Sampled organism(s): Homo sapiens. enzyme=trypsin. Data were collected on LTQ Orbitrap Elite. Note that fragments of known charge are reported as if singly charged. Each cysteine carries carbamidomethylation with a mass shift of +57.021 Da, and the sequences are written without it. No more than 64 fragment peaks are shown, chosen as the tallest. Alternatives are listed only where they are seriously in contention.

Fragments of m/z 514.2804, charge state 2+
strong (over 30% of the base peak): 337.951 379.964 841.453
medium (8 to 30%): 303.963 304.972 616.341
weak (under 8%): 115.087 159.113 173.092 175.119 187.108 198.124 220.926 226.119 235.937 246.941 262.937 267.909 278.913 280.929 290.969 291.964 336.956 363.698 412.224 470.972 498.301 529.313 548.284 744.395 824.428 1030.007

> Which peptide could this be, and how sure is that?
SVPQSGPTVR
Probability correct: 99%
Other contenders: none in contention

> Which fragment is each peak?
a2 (159.113); y1 (175.119); b2 (187.108); y7-H2O++ (363.698); y5 (529.313); y6 (616.341); y7 (744.395); y8-NH3 (824.428); y8 (841.453)